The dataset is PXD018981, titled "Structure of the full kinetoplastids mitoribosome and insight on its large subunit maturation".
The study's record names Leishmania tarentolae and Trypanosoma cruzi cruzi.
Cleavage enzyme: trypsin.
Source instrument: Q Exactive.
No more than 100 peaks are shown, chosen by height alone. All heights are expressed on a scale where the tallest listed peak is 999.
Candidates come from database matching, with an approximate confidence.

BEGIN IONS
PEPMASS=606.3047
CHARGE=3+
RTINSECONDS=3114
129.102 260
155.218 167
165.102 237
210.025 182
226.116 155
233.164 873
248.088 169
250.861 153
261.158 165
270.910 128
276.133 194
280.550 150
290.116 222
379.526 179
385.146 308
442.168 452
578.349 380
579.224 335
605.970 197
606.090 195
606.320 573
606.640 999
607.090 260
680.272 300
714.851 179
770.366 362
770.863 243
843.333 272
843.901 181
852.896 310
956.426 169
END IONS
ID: IFQKDKTLYTHGHND (confidence 0.99)
Formula: C81H121N23O25
Calculated monoisotopic mass: 1815.8904 Da
Order taken from the database: I1-F2, K4-T7, N14-D15
Fragment assignments: 248.088 (y(2)) | 385.146 (y(3)) | 442.168 (y(4)) | 579.224 (y(5)) | 290.116 (y(5)(2+)) | 680.272 (y(6)) | 843.333 (y(7)) | 956.426 (y(8)) | 714.851 (y(12)(2+)) | 261.158 (b(2)) | 770.366 (y(13)-17(2+)) | 843.901 (y(14)-17(2+)) | 233.164 (a(2)) | 276.133 (internal FQ) | 770.863 (y(13)-17(2+) isotope)